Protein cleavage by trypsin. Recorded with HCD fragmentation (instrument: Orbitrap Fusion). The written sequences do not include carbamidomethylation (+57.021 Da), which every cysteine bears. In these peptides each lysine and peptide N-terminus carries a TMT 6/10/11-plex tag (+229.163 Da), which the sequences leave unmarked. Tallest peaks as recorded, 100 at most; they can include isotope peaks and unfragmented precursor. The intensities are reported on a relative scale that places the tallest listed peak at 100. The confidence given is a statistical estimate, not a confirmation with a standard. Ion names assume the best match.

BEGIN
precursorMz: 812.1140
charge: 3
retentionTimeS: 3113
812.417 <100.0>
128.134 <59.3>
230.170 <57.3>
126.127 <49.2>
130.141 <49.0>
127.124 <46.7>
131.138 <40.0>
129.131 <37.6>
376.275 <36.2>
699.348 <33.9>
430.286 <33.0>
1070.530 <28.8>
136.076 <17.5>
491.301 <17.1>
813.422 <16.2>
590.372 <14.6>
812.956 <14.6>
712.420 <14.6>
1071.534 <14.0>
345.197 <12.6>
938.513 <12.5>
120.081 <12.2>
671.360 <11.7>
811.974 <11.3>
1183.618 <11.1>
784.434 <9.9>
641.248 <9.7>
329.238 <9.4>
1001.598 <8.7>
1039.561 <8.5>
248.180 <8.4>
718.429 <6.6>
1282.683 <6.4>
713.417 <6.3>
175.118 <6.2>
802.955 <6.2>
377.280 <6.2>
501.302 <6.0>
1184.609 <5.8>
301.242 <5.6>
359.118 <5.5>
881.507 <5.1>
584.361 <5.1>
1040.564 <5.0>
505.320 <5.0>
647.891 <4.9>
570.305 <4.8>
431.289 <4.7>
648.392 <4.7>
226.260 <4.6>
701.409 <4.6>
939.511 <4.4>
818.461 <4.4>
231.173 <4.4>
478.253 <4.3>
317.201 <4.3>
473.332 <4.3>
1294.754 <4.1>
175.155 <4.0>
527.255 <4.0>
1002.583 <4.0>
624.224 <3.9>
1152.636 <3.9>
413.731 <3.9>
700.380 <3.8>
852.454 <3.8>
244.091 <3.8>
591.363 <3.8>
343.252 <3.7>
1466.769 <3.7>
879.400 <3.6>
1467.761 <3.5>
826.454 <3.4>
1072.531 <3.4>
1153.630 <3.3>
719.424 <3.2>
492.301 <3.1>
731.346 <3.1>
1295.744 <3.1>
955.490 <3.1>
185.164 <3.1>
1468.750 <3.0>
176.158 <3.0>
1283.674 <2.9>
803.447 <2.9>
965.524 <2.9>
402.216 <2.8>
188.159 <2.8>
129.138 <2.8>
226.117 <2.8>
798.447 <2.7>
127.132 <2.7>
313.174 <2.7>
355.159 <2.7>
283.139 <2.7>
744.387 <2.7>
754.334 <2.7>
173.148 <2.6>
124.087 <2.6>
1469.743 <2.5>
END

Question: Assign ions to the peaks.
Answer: y1+ +K (376.275), y2+ +D (491.301), y3+ +V (590.372), y4+ +Q (718.429), y6+ +GY (938.513), y7+ +T (1039.561), y8+ +L (1152.636), b1+ +S (317.201), b2+ +L (430.286), b4+ +PG (584.361), b5+ +Q (712.420), b6+ +N (826.454), b8+ +ED (1070.530), b9+ +L (1183.618), b10+ +V (1282.683), y4-NH3+ (701.409), internal-PGQ (283.139), internal-NED (359.118), internal-PGQNED (641.248), Y immonium (136.076), cleaved tag (230.170), tag reporter (126.127), tag reporter (127.124), tag reporter (127.132), tag reporter (128.134), tag reporter (129.131), tag reporter (129.138), tag reporter (130.141), tag reporter (131.138), cleaved tag isotope (231.173), y1+ isotope (377.280), b2+ isotope (431.289), y2+ isotope (492.301), b5+ isotope (713.417), y6+ isotope (939.511), y7+ isotope (1040.564), b8+ isotope (1071.534), b8+ 2nd isotope (1072.531), y8+ isotope (1153.630)

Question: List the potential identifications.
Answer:
#1 SLPGQNEDLVLTGYQVDK (99%)

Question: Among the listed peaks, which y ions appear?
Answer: y1, y2, y3, y4, y6, y7 and y8.

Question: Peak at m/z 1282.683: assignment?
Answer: m/z: 1282.683 | Ion: b10+ | Description: the first 10 residues (SLPGQNEDLV), charge 1+

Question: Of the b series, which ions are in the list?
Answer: b1, b2, b4, b5, b6, b8, b9 and b10.